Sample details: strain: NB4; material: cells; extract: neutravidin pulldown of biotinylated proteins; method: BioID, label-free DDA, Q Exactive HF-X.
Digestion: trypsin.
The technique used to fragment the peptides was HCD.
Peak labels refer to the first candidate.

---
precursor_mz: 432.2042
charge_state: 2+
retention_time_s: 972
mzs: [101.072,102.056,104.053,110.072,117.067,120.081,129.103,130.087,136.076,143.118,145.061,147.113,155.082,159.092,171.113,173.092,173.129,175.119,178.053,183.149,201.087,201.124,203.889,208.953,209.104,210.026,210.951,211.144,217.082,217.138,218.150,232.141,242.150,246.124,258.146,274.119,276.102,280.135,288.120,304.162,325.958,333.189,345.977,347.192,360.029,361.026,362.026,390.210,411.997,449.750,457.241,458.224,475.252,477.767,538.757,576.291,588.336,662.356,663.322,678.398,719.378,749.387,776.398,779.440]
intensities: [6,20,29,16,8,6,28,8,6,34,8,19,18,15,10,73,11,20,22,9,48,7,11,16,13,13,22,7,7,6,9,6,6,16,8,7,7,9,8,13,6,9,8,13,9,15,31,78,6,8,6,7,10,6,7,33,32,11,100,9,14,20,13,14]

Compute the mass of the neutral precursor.
Taking the proton mass 1.00728 off the m/z and then multiplying by 2 gives 862.394 Da.

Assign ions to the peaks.
175.119 -> y(1) +R, 232.141 -> y(2) +G, 333.189 -> y(3) +T, 390.210 -> y(4) +G, 576.291 -> y(5) +W, 663.322 -> y(6) +S, 201.087 -> b(2) +AE, 288.120 -> b(3) +S, 280.135 -> y(5)-NH3(2+), 173.092 -> a(2), 102.056 -> imm. E, 159.092 -> imm. W

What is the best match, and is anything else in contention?
  AESWGTGR (confidence 0.99)

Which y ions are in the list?
y1, y2, y3, y4, y5 and y6.